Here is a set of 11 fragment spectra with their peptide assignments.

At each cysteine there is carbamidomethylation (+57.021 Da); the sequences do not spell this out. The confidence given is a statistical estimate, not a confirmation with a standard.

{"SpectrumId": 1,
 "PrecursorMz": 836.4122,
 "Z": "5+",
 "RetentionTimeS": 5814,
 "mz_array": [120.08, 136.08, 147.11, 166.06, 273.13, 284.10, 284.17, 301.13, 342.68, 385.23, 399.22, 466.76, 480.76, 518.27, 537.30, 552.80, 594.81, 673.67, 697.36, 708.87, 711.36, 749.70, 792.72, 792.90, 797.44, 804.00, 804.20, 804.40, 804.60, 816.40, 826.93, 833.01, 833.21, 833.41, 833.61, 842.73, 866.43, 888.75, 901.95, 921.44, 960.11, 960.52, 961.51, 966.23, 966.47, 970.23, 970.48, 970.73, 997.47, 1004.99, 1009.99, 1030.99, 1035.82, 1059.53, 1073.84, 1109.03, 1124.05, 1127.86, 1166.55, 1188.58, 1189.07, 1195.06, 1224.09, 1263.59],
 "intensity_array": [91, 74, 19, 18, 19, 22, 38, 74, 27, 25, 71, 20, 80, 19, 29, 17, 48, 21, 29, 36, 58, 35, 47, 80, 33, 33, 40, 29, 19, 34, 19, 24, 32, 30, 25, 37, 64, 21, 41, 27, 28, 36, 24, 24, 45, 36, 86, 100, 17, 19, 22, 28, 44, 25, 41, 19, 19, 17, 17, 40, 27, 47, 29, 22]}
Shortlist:
  YHQRVLYIDIDVHHGDGVEEAFYTTDRVMTVSFHK (99%)
Modifications: none | Formula: C188H277N51O56S | Order taken from the database: Y1-H2, Q3-V5, I10-D11, V12-H13, T24-D26, R27-V31, S32-F33
Peak annotations: 147.11 -> y1, 284.17 -> y2, 518.27 -> y4, 552.80 -> y9++, 711.36 -> y12++, 792.90 -> y13++, 866.43 -> y14++, 901.95 -> y15++, 966.47 -> y16++, 1030.99 -> y17++, 1109.03 -> y19++, 1166.55 -> y20++, 1195.06 -> y21++, 1263.59 -> y22++, 842.73 -> y22+++, 921.44 -> y24+++, 997.47 -> y26+++, 1035.82 -> y27+++, 1127.86 -> y29+++, 301.13 -> b2, 342.68 -> b5++, 797.44 -> b6, 399.22 -> b6++, 480.76 -> b7++, 537.30 -> b8++, 594.81 -> b9++, 708.87 -> b11++, 826.93 -> b13++, 1009.99 -> b17++, 673.67 -> b17+++, 1059.53 -> b18++, 1124.05 -> b19++, 749.70 -> b19+++, 792.72 -> b20+++, 1224.09 -> b21++, 816.40 -> b21+++, 273.13 -> a2, 833.01 -> parent-NH3^5, 120.08 -> F immonium, 136.08 -> Y immonium, 833.21 -> parent-NH3^5 isotope, 833.41 -> parent-NH3^5 2nd isotope, 833.61 -> parent-NH3^5 3rd isotope

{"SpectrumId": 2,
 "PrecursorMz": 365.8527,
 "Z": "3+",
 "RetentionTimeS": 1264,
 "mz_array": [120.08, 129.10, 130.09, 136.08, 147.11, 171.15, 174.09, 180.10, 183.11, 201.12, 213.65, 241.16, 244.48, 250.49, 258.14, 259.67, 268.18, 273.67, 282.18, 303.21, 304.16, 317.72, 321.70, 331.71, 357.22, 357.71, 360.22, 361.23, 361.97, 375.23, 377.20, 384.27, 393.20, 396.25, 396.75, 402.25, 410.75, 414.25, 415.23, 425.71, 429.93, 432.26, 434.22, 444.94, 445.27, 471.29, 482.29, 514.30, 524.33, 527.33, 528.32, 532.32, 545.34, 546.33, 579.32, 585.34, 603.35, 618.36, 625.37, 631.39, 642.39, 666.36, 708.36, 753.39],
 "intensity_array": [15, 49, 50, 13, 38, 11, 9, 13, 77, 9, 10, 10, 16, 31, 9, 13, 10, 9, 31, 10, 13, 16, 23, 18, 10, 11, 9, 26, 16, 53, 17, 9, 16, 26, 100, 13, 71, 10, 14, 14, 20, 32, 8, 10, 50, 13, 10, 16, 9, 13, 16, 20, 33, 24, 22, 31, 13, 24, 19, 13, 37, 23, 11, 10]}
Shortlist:
  EVNSSFERK (99%)
Modifications: none | Formula: C46H74N14O17 | Order taken from the database: E1-V2
Peak annotations: 147.11 -> y1, 303.21 -> y2, 432.26 -> y3, 579.32 -> y4, 666.36 -> y5, 753.39 -> y6, 377.20 -> y6++, 434.22 -> y7++, 129.10 -> y1-H2O, 130.09 -> y1-NH3, 414.25 -> y3-H2O, 415.23 -> y3-NH3, 425.71 -> y7-NH3++, 201.12 -> a2, 120.08 -> F immonium

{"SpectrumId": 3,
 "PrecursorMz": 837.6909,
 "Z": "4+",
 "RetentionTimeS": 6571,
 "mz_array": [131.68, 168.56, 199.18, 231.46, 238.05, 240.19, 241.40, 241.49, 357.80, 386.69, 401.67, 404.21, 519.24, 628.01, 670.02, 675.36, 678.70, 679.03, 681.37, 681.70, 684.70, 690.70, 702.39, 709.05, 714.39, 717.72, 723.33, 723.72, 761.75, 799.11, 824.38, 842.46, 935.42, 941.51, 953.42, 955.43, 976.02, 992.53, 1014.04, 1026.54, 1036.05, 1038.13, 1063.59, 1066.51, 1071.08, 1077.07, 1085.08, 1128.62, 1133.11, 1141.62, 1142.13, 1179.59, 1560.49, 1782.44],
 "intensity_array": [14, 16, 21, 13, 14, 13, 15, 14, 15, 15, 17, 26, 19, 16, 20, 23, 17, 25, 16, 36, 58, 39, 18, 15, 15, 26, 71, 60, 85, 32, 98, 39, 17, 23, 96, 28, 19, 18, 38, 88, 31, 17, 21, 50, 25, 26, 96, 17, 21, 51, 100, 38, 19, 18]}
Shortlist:
  VENCSEARRRILNIAVSTVLLETGFDAADK (90%)
Modifications: only the fixed ones | Formula: C142H239N43O48S | Order taken from the database: V1-V16, S17-T18, G24-F25, A27-K30
Peak annotations: 404.21 -> y4, 519.24 -> y5, 723.33 -> y7, 824.38 -> y8, 953.42 -> y9, 1066.51 -> y10, 1179.59 -> y11, 941.51 -> b16++, 628.01 -> b16+++, 690.70 -> b18+++, 1085.08 -> b19++, 723.72 -> b19+++, 1141.62 -> b20++, 799.11 -> b21+++, 935.42 -> y9-H2O, 976.02 -> b17-H2O++, 1026.54 -> b18-H2O++, 1133.11 -> b20-NH3++, 1142.13 -> b20++ isotope

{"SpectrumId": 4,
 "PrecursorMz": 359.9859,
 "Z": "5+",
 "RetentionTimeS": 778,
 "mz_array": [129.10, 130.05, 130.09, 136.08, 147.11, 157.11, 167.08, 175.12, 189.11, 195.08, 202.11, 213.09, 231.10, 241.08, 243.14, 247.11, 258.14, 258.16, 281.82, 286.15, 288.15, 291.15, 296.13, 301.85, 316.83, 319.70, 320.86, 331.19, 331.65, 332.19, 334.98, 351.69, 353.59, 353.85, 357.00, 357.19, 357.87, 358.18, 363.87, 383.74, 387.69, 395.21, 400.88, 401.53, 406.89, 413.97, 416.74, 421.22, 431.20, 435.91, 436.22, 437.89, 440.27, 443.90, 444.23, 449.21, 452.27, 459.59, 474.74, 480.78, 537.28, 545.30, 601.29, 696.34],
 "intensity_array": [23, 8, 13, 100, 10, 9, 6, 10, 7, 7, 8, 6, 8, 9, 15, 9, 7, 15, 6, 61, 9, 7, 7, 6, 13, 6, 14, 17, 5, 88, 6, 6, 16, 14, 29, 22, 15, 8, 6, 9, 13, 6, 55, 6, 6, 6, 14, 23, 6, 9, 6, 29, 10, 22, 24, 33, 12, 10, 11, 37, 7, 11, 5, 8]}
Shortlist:
  REYEEEGHRAVHRK (99%)
Modifications: none | Formula: C75H118N28O24 | Order taken from the database: R1-E2, R9-V11, H12-R13
Peak annotations: 147.11 -> y1, 440.27 -> y3, 383.74 -> y6++, 452.27 -> y7++, 301.85 -> y7+++, 480.78 -> y8++, 320.86 -> y8+++, 545.30 -> y9++, 363.87 -> y9+++, 406.89 -> y10+++, 286.15 -> b2, 449.21 -> b3, 129.10 -> y1-H2O, 130.09 -> y1-NH3, 431.20 -> b3-H2O, 258.16 -> a2, 421.22 -> a3, 136.08 -> Y immonium

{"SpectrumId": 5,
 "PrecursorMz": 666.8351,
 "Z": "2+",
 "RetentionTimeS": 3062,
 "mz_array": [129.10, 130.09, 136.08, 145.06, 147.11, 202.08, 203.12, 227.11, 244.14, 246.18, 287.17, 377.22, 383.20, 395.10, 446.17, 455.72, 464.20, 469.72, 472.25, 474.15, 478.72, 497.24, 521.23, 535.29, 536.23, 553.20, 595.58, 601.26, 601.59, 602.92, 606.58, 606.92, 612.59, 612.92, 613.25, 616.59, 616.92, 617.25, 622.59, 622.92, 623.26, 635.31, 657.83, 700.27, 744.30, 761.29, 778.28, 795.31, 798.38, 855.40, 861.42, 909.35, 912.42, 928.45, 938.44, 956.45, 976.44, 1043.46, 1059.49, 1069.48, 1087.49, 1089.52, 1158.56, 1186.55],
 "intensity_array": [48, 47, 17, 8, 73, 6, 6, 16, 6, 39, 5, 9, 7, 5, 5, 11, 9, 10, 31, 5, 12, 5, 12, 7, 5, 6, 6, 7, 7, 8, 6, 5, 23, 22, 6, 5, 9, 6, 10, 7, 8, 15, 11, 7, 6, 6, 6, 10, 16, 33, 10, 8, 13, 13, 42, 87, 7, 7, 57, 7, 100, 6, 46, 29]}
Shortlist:
  SRIDYYGTMVK (99%)
Modifications: none | Formula: C59H93N15O18S | Order taken from the database: S1-R2
Peak annotations: 147.11 -> y1, 246.18 -> y2, 377.22 -> y3, 535.29 -> y5, 861.42 -> y7, 976.44 -> y8, 1089.52 -> y9, 244.14 -> b2, 472.25 -> b4, 635.31 -> b5, 798.38 -> b6, 855.40 -> b7, 956.45 -> b8, 478.72 -> b8++, 1087.49 -> b9, 1186.55 -> b10, 129.10 -> y1-H2O, 130.09 -> y1-NH3, 227.11 -> b2-NH3, 938.44 -> b8-H2O, 469.72 -> b8-H2O++, 1069.48 -> b9-H2O, 928.45 -> a8, 1059.49 -> a9, 1158.56 -> a10, 657.83 -> parent-H2O++, 136.08 -> Y immonium

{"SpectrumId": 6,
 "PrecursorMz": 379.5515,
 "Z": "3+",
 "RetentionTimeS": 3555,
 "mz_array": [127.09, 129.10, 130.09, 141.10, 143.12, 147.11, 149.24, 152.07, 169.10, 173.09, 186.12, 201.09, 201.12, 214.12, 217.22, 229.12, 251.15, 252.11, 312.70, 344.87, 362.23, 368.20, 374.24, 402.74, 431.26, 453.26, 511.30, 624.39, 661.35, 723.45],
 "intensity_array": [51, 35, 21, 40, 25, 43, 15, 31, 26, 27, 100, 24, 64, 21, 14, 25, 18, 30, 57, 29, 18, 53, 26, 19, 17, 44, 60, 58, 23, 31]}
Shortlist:
  NVEAVLHNLK (99%)
Modifications: none | Formula: C50H85N15O15 | Order taken from the database: N1-V2, E3-A4, N8-L9
Peak annotations: 147.11 -> y1, 374.24 -> y3, 511.30 -> y4, 624.39 -> y5, 312.70 -> y5++, 723.45 -> y6, 362.23 -> y6++, 214.12 -> b2, 129.10 -> y1-H2O, 130.09 -> y1-NH3, 453.26 -> y8-H2O++, 186.12 -> a2, 173.09 -> int. EA-CO, 201.09 -> int. EA, 201.12 -> int. VE-CO, 229.12 -> int. VE, 251.15 -> int. LH, 252.11 -> int. HN

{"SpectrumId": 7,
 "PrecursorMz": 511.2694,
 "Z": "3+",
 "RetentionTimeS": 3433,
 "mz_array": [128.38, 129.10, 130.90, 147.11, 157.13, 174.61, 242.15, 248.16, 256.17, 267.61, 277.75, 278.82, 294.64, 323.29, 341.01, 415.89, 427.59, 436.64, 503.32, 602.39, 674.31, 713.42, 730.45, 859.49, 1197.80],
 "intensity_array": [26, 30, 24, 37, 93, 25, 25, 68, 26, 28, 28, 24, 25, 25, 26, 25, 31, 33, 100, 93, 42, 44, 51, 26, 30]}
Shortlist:
  ISNGTEAEQVAALTK (90%)
Modifications: none | Formula: C64H110N18O25 | Order taken from the database: I1-A7, A11-L13
Peak annotations: 147.11 -> y1, 248.16 -> y2, 503.32 -> y5, 602.39 -> y6, 730.45 -> y7, 859.49 -> y8, 129.10 -> y1-H2O, 713.42 -> y7-NH3, 242.15 -> int. VAA, 256.17 -> int. AAL

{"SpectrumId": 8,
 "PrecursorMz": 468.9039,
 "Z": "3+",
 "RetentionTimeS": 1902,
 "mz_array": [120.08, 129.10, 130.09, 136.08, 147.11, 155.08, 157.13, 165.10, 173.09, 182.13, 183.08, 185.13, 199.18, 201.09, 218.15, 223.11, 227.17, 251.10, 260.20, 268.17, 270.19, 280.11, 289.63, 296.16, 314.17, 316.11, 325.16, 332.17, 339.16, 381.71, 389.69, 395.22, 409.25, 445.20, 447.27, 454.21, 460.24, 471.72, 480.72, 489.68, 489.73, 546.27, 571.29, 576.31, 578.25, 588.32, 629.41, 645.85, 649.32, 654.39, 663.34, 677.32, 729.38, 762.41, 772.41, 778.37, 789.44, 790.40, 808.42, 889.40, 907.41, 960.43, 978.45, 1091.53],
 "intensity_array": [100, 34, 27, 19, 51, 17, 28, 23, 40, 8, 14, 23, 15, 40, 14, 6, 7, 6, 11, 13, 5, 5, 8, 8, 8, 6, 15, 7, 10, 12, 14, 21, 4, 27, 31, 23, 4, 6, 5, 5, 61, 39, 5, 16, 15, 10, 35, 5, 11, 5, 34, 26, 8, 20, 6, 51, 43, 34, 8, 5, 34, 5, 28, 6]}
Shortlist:
  EAILAEDSEGSRK (99%)
Modifications: none | Formula: C57H97N17O24 | Order taken from the database: E1-A2, G10-R12
Peak annotations: 147.11 -> y1, 447.27 -> y4, 576.31 -> y5, 663.34 -> y6, 332.17 -> y6++, 778.37 -> y7, 389.69 -> y7++, 907.41 -> y8, 454.21 -> y8++, 978.45 -> y9, 489.73 -> y9++, 1091.53 -> y10, 546.27 -> y10++, 201.09 -> b2, 314.17 -> b3, 129.10 -> y1-H2O, 130.09 -> y1-NH3, 889.40 -> y8-H2O, 445.20 -> y8-H2O++, 960.43 -> y9-H2O, 480.72 -> y9-H2O++, 183.08 -> b2-H2O, 296.16 -> b3-H2O, 409.25 -> b4-H2O, 173.09 -> a2, 157.13 -> int. AI-CO, 185.13 -> int. AI, 199.18 -> int. IL-CO, 227.17 -> int. IL, 316.11 -> int. AED

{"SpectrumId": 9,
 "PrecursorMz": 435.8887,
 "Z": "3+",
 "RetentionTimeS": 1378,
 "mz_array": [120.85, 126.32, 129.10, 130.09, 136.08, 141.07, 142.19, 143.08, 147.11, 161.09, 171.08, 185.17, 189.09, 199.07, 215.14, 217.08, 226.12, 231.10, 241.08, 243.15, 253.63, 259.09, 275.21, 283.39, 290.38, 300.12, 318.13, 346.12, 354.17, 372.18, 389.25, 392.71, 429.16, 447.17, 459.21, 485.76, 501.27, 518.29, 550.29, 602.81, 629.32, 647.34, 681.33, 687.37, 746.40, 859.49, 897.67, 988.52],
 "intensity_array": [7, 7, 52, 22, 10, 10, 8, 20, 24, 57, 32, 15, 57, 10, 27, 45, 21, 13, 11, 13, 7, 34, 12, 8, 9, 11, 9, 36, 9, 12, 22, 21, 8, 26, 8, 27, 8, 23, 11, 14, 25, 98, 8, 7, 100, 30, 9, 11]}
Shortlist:
  TSEEIVEENKK (99%)
Modifications: none | Formula: C54H92N14O23 | Order taken from the database: none
Peak annotations: 147.11 -> y1, 275.21 -> y2, 389.25 -> y3, 518.29 -> y4, 647.34 -> y5, 746.40 -> y6, 859.49 -> y7, 988.52 -> y8, 602.81 -> y10++, 189.09 -> b2, 318.13 -> b3, 447.17 -> b4, 129.10 -> y1-H2O, 130.09 -> y1-NH3, 501.27 -> y4-NH3, 629.32 -> y5-H2O, 485.76 -> y8-H2O++, 550.29 -> y9-H2O++, 171.08 -> b2-H2O, 300.12 -> b3-H2O, 429.16 -> b4-H2O, 161.09 -> a2, 199.07 -> int. SE-H2O, 217.08 -> int. SE, 231.10 -> int. EE-CO, 241.08 -> int. EE-H2O, 243.15 -> int. NK, 259.09 -> int. EE, 346.12 -> int. SEE, 459.21 -> int. SEEI

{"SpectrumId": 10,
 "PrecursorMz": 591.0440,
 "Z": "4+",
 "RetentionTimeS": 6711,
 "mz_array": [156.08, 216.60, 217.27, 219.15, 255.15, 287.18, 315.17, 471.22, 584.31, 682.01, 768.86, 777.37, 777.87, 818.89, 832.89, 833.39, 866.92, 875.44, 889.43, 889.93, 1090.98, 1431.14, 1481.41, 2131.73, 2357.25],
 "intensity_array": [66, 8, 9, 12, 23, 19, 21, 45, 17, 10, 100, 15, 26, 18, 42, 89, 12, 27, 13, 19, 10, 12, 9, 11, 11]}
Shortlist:
  TRDNEELMRLYDQLISEVH (90%)
Modifications: none | Formula: C100H161N29O35S | Order taken from the database: T1-D12, S16-E17
Peak annotations: 156.08 -> y1, 255.15 -> y2, 471.22 -> y4, 584.31 -> y5, 768.86 -> b12++, 832.89 -> b13++, 889.43 -> b14++, 889.93 -> b14++ isotope

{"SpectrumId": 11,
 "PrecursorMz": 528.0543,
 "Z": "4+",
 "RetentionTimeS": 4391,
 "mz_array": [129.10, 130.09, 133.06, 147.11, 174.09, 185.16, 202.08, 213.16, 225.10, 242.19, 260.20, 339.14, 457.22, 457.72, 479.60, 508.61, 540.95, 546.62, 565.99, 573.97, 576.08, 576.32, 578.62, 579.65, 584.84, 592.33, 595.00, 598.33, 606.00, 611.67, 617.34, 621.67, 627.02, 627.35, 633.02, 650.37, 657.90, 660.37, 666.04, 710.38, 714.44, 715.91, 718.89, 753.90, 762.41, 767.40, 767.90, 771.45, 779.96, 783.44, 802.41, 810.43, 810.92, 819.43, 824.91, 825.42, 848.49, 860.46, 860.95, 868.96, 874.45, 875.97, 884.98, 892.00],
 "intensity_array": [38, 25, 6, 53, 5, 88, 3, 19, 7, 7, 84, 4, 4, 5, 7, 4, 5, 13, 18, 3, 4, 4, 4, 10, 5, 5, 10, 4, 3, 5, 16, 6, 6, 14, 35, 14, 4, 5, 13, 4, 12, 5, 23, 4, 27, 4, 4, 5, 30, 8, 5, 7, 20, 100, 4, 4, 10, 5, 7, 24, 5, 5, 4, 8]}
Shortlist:
  LVNSHMISRINLRISDIK (99%)
Modifications: none | Formula: C91H161N29O26S | Order taken from the database: S8-I10, N11-D16
Peak annotations: 147.11 -> y1, 260.20 -> y2, 657.90 -> y11++, 714.44 -> y12++, 779.96 -> y13++, 848.49 -> y14++, 565.99 -> y14+++, 892.00 -> y15++, 595.00 -> y15+++, 633.02 -> y16+++, 666.04 -> y17+++, 213.16 -> b2, 576.32 -> b10++, 617.34 -> b16+++, 129.10 -> y1-H2O, 130.09 -> y1-NH3, 242.19 -> y2-H2O, 185.16 -> a2, 174.09 -> int. NS-CO, 202.08 -> int. NS, 225.10 -> int. SH, 339.14 -> int. NSH

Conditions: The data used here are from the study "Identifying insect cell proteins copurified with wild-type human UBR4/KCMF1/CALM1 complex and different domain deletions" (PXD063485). This sample is of Trichoplusia ni origin. Sample details: strain: High Five cells; material: purified recombinant human UBR4/KCMF1/CALM1 complex with copurified insect proteins; extract: HisTrap affinity and size-exclusion purification. The proteins had been digested by trypsin. Mass spectrometer: Orbitrap Exploris 480. Fragmentation method: HCD.